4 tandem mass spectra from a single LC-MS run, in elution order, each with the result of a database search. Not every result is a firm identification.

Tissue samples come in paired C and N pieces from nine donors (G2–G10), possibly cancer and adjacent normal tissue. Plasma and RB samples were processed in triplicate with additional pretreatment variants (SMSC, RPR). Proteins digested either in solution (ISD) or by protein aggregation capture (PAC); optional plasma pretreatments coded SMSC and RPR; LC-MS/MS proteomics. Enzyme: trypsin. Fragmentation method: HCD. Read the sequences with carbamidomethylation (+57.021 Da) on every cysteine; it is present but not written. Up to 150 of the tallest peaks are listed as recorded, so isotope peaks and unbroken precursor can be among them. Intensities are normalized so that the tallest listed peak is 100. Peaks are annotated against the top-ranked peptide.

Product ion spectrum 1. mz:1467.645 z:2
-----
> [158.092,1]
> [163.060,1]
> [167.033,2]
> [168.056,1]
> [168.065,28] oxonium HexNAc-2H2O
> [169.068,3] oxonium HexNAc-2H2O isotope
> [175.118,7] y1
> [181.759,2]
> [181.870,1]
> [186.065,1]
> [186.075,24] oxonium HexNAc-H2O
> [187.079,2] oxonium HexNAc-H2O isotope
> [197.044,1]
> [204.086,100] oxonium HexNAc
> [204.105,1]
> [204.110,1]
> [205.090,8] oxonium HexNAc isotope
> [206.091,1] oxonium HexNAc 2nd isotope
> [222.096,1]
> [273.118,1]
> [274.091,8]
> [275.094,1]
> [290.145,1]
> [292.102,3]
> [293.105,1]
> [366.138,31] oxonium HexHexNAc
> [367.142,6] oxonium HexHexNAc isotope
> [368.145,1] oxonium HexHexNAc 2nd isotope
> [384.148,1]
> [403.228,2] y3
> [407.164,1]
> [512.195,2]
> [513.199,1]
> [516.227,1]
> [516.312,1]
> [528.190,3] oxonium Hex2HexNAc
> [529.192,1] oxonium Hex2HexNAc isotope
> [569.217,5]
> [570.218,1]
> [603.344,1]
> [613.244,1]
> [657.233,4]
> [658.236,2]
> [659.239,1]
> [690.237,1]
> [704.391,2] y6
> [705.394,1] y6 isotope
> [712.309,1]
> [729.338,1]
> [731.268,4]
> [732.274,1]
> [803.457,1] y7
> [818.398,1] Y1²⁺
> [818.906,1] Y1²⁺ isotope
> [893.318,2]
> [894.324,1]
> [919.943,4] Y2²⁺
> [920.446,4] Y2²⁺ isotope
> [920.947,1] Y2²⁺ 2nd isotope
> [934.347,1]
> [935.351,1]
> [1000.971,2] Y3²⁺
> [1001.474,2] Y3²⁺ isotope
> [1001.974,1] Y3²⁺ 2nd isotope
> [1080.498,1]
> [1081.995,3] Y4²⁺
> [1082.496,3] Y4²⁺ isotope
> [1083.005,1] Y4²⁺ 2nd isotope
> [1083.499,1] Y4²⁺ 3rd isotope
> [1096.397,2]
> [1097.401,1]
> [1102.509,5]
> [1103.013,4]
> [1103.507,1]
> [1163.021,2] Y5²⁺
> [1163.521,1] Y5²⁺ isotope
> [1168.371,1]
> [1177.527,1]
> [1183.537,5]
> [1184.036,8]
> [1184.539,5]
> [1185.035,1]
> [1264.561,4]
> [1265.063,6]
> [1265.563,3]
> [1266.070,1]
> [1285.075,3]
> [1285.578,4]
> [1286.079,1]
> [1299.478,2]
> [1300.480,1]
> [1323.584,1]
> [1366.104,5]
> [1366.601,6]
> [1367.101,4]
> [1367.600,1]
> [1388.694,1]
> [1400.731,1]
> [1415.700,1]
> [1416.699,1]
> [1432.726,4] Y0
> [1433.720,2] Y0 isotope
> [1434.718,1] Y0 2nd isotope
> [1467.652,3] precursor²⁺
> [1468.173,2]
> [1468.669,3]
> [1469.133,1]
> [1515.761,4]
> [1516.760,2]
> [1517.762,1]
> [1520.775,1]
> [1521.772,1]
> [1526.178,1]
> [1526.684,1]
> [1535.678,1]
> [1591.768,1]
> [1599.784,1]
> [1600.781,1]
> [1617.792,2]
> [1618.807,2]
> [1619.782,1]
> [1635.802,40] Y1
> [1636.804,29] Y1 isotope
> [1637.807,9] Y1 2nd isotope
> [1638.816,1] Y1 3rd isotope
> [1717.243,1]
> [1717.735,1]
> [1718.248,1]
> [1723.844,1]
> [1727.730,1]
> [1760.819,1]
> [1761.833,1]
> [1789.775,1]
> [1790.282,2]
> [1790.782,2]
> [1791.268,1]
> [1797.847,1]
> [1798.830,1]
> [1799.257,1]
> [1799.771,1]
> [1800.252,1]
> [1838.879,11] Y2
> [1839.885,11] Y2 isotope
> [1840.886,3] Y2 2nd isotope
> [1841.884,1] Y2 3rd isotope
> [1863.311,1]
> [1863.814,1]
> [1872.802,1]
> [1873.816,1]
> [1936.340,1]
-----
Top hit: DTGELNVTSILDR, glycosylated (about 1502 Da of glycan, composition uncertain)
Confidence: 0.90

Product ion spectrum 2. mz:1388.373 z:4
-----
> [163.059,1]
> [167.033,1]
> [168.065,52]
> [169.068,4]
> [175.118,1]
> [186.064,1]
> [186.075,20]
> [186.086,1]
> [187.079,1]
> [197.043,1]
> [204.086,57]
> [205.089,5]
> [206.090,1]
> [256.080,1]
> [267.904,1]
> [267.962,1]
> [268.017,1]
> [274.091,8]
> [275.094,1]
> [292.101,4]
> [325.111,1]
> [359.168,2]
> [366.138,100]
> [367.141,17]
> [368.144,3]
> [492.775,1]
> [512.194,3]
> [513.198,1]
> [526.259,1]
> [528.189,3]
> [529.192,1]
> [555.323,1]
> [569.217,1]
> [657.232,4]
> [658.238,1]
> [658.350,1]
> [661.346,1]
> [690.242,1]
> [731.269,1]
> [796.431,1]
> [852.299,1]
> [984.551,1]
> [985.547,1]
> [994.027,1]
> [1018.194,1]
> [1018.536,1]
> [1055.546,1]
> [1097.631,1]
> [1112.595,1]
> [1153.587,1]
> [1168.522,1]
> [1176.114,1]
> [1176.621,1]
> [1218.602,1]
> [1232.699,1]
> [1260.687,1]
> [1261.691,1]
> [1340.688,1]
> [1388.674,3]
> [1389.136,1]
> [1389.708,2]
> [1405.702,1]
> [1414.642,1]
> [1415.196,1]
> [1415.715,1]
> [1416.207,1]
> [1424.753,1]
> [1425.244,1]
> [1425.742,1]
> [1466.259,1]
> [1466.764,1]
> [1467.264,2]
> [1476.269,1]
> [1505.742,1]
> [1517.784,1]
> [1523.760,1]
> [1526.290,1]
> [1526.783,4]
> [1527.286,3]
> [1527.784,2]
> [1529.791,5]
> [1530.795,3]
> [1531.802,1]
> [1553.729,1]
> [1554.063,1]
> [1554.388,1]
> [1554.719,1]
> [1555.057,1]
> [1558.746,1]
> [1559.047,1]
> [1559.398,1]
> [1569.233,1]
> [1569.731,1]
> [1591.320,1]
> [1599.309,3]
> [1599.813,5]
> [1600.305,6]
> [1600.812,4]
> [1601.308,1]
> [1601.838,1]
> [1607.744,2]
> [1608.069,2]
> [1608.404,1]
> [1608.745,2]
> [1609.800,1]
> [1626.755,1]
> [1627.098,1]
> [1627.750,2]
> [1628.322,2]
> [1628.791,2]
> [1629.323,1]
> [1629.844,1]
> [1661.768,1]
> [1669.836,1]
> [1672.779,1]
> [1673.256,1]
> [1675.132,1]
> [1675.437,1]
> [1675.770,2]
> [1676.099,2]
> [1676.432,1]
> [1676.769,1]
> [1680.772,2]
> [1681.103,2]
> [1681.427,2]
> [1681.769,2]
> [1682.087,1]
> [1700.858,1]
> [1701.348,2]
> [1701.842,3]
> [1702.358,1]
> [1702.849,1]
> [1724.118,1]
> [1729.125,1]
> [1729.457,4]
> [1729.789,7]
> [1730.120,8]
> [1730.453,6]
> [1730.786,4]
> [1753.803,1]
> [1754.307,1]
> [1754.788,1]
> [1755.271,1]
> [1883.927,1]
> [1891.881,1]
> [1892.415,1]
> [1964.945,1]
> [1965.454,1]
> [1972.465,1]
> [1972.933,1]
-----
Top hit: no reliable match

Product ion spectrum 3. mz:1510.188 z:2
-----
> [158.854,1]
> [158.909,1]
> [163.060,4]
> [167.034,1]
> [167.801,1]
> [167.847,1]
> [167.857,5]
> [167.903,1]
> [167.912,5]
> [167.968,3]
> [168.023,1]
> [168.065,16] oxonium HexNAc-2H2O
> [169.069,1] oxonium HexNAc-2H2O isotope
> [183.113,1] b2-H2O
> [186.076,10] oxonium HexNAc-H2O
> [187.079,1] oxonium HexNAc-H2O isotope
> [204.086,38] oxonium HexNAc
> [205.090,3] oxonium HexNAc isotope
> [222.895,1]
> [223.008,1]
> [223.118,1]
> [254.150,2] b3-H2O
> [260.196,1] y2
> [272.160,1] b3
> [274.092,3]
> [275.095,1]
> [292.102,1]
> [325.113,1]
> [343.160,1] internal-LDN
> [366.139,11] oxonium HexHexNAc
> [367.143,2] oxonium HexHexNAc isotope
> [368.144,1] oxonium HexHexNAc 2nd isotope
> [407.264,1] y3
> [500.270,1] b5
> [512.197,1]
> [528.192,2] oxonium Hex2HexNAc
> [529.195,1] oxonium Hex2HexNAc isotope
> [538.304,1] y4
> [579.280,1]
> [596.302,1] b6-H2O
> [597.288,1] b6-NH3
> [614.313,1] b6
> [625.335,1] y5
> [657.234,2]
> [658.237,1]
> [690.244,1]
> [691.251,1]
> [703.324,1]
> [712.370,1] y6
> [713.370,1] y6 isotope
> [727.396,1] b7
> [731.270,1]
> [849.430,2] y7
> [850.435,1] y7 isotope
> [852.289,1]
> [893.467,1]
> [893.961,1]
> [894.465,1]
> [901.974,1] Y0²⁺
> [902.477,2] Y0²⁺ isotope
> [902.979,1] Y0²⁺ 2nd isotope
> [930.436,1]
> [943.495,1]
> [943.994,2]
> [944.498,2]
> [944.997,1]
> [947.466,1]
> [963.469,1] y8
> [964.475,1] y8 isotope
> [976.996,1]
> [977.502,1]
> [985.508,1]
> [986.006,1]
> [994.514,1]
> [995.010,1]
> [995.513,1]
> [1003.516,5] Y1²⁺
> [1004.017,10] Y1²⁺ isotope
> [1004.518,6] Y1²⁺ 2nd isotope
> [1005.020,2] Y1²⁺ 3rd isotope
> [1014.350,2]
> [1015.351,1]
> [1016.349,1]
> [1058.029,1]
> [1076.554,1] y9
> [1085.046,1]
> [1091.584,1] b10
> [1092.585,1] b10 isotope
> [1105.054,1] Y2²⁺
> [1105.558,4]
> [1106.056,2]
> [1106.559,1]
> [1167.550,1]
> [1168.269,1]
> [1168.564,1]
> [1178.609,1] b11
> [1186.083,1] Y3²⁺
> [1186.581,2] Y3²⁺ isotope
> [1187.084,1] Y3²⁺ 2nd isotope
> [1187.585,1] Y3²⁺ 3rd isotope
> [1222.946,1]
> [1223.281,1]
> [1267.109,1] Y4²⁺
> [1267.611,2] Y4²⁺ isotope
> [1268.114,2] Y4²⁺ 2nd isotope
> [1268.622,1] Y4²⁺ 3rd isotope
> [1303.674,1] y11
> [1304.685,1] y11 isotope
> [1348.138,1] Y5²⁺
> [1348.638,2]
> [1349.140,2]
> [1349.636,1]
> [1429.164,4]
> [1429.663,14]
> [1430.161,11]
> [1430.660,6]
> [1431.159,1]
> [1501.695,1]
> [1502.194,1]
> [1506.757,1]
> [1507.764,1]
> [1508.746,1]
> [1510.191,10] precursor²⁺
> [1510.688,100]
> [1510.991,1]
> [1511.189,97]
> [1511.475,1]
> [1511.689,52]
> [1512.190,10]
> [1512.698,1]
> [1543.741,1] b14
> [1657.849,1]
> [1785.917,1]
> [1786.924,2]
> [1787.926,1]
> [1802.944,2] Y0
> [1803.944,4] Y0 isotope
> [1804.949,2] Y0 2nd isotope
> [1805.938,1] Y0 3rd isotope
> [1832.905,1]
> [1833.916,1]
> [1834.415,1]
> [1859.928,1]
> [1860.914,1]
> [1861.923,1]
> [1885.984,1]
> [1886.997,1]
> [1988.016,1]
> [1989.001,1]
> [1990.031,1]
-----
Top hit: LSALDNLLNHSSMFLK carrying about 1216 Da of N-glycan of unsettled composition
Confidence: 0.90

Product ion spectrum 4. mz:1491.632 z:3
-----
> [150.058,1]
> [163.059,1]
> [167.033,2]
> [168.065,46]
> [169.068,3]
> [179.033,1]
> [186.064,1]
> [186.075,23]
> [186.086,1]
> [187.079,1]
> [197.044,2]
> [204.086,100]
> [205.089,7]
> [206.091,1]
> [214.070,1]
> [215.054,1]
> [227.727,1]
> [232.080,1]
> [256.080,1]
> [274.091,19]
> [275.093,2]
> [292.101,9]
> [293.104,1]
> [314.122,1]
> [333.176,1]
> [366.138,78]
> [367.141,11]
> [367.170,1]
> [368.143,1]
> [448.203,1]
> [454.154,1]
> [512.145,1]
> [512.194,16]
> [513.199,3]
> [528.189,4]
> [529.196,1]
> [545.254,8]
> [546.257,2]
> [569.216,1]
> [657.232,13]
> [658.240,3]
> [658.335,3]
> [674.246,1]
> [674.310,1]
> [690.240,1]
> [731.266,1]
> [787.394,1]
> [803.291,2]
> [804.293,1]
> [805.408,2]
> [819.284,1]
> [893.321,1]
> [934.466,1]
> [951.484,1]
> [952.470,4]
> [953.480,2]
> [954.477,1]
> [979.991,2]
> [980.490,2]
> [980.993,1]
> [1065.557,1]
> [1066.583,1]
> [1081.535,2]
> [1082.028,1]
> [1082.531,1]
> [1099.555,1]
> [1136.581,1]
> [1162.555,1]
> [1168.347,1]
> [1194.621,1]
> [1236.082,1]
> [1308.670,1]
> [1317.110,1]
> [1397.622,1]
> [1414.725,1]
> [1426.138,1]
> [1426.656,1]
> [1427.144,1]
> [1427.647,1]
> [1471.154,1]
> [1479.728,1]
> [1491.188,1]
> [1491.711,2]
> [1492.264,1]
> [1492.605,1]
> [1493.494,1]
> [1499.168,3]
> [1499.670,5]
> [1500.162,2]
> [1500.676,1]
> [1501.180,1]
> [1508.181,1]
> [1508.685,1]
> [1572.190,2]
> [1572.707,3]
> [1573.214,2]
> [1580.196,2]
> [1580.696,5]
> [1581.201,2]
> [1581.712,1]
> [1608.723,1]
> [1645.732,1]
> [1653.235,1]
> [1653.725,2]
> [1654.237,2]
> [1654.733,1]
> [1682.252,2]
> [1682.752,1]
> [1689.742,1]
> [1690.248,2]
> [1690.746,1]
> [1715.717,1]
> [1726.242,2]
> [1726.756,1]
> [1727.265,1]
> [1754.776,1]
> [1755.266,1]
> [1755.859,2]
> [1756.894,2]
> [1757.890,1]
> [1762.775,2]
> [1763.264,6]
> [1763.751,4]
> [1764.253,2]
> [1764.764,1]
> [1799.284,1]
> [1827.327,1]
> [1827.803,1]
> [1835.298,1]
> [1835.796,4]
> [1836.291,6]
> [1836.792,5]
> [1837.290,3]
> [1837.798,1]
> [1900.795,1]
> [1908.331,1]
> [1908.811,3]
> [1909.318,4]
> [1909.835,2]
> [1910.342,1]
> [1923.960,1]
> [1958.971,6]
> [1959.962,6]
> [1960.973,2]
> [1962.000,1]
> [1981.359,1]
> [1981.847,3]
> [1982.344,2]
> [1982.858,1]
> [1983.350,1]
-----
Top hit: no confident match